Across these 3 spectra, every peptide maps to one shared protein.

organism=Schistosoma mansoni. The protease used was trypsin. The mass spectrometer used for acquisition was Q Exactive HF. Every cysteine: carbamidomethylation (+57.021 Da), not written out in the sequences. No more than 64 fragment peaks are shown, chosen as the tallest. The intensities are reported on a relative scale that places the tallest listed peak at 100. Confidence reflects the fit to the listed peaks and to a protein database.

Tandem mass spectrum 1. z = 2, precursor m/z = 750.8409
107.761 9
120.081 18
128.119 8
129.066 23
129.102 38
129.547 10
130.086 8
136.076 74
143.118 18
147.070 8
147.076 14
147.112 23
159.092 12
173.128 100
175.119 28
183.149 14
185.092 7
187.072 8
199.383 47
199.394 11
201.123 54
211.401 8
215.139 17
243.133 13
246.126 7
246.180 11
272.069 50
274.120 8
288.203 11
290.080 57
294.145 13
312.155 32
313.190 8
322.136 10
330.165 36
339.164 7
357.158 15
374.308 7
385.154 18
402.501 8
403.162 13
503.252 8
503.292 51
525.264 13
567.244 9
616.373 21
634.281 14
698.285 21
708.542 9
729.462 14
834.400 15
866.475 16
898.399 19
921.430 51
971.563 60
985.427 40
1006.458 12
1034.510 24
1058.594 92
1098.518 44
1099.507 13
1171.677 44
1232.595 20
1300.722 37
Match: ECILSSLMSM[+15.9949]EGK (very likely)
Explained peaks: b2+ at 290.08, y9-CH4SO+ at 921.43, b2-H2O+ at 272.07, y10+ at 1098.52, y9+ at 985.43, y1-H2O+ at 129.10, y10-CH4SO+ at 1034.51, y1+ at 147.11, y6+ at 698.29, y8+ at 898.40, b3-H2O+ at 385.15, y8-CH4SO+ at 834.40, b3+ at 403.16, y5+ at 567.24, y1-NH3+ at 130.09
Another precursor seems to contribute: SIELSNQIISQLR (2+, m/z 750.92): y1+ at 175.12, b2+ at 201.12, y2+ at 288.20, b3+ at 330.17, y4+ at 503.29, y5+ at 616.37, y6+ at 729.46, y8+ at 971.56, y9+ at 1058.59, y10+ at 1171.68, y11+ at 1300.72

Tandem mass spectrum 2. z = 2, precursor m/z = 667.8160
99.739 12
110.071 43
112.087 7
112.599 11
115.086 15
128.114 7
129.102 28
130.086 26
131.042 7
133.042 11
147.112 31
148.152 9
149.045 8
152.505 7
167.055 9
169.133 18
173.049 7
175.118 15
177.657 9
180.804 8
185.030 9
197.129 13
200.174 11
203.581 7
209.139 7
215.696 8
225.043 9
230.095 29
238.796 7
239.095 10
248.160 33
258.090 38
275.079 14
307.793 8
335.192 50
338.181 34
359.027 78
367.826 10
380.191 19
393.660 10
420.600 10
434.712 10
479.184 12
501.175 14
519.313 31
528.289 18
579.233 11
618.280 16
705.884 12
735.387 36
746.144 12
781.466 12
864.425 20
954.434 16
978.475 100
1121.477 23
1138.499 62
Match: VPCNESEALSTK (near certain)
Explained peaks: y9+ at 978.48, y10+ at 1138.50, y3+ at 335.19, int(PC) at 258.09, y7+ at 735.39, y2+ at 248.16, y1+ at 147.11, y5+ at 519.31, int(PC-CO) at 230.10, y1-H2O+ at 129.10, y1-NH3+ at 130.09, y10-NH3+ at 1121.48, y8+ at 864.43, a2+ at 169.13, y11++ at 618.28, int(CN) at 275.08, int(PCNE) at 501.18, b2+ at 197.13, immonium C(cam) at 133.04

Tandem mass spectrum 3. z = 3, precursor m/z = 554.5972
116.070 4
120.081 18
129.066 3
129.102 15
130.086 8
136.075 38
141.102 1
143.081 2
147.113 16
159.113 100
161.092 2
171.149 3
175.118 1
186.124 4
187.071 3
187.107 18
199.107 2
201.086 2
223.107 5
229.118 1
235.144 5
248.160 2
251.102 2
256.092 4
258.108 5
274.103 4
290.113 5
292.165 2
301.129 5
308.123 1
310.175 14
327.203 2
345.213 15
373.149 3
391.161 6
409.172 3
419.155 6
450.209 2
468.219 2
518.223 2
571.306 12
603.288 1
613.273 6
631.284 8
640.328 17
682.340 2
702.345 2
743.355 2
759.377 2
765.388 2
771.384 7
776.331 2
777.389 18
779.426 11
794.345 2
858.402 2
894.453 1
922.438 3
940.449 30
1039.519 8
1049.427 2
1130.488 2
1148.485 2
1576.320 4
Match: SVEGSYVYHSGSVYK (near certain)
Explained peaks: a2+ at 159.11, immonium Y at 136.08, y8+ at 940.45, y7+ at 777.39, b2+ at 187.11, y6+ at 640.33, y1+ at 147.11, y1-H2O+ at 129.10, y2+ at 310.18, y9+ at 1039.52, y1-NH3+ at 130.09, int(SY-CO) at 223.11, int(GSY-H2O) at 290.11, int(YH) at 301.13, int(EGS) at 274.10, int(EGS-H2O) at 256.09, int(EG) at 187.07, y8-H2O+ at 922.44, y7-H2O+ at 759.38, y2-H2O+ at 292.17, int(SY) at 251.10, int(GSY) at 308.12, int(VE) at 229.12

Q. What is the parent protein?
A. Rab GDP dissociation inhibitor (G4VC26).

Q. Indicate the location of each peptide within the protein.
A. ECILSSLMSMEGK (16-28), SVEGSYVYHSGSVYK (102-116), VPCNESEALSTK (117-128).

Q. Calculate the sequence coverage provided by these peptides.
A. The covered part amounts to 40 of 446 residues (9%).